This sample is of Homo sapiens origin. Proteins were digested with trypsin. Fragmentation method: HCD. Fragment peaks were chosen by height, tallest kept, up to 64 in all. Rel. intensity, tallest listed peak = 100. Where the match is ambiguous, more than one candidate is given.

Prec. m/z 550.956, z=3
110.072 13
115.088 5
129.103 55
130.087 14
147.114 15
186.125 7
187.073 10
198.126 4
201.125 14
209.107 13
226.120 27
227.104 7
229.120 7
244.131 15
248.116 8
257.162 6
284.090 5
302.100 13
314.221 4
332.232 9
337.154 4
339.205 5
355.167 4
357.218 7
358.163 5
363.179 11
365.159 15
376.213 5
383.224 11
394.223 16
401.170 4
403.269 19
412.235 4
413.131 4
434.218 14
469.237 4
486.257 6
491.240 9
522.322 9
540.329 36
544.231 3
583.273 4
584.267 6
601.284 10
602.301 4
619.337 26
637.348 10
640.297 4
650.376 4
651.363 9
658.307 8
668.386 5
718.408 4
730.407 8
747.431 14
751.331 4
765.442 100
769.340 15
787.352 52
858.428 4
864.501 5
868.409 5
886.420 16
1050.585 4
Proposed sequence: KDLEDGEVPQHAGKK
Conf.: very strong
Modifications: none; Share of listed intensity explained: 82%; Protein match: Bromodomain-containing protein 3 (BRD3, Q15059); Residues: 291-305; Organism: Homo sapiens; Observed mass: 1649.846 Da
Explained peaks: 110.072 is immonium H | 129.103 is y1-H2O | 130.087 is y1-NH3 | 147.114 is y1 | 186.125 is internal-GK | 187.073 is internal-GE | 201.125 is internal-DL-CO | 226.120 is b2-H2O | 227.104 is b2-NH3 | 229.120 is internal-DL | 244.131 is b2 | 257.162 is internal-AGK | 284.090 is internal-EDG-H2O | 302.100 is internal-EDG | 314.221 is y3-H2O | 332.232 is y3 | 339.205 is b3-H2O | 357.218 is b3 | 358.163 is internal-DLE | 363.179 is internal-PQH | 383.224 is y7++ | 394.223 is internal-HAGK | 401.170 is internal-DGEV | 403.269 is y4 | 434.218 is internal-PQHA | 469.237 is b4-NH3 | 486.257 is b4 | 491.240 is internal-PQHAG | 540.329 is y5 | 583.273 is b5-H2O | 601.284 is b5 | 619.337 is internal-PQHAGK | 640.297 is b6-H2O | 651.363 is y6-NH3 | 658.307 is b6 | 668.386 is y6 | 765.442 is y7 | 769.340 is b7-H2O | 787.352 is b7 | 858.428 is a8 | 868.409 is b8-H2O | 886.420 is b8 | 1050.585 is y10